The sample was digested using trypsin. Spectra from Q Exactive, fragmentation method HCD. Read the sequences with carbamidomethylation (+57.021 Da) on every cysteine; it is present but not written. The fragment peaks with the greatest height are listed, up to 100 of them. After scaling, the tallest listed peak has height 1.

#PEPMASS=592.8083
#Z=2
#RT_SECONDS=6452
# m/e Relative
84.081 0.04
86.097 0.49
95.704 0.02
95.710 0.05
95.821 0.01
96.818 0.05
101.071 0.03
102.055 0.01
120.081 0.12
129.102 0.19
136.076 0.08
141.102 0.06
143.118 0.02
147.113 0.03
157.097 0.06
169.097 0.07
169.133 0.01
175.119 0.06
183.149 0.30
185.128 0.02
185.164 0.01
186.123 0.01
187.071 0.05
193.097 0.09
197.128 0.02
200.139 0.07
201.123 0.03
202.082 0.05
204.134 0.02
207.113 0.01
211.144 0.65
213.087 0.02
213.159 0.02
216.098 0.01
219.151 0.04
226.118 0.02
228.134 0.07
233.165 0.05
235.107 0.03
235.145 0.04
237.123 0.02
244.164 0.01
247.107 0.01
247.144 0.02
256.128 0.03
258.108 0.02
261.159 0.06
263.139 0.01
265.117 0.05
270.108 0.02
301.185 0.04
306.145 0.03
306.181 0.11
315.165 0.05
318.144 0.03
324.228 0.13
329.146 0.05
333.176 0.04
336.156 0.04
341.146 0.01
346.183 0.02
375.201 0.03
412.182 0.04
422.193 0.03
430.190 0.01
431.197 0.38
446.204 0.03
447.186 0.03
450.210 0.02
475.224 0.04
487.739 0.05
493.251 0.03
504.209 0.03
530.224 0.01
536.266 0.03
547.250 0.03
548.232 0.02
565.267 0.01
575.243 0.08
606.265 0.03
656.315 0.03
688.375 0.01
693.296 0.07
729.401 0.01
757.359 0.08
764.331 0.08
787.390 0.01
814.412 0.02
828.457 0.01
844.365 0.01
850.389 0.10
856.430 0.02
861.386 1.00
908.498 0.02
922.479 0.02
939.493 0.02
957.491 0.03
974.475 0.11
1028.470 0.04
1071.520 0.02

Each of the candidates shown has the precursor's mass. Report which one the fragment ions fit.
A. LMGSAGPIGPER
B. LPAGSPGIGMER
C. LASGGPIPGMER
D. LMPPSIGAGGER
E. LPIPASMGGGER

Pick E, LPIPASMGGGER.

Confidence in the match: 99%
Fragment matches:
- y9, 861.386
- b2, 211.144
- immonium L/I, 86.097
- y9²⁺, 431.197
- a2, 183.149
- b3, 324.228
- y10, 974.475
- y8, 764.331
- internal PA, 169.097
- y7, 693.296
- y1, 175.119
- internal PA-CO, 141.102
- y10²⁺, 487.739
- internal GE, 187.071
- y5, 475.224
- y11²⁺, 536.266
- y9-H2O²⁺, 422.193
- y6, 606.265
- internal PAS, 256.128
- y11, 1071.520
- y9-NH3, 844.365
- immonium E, 102.055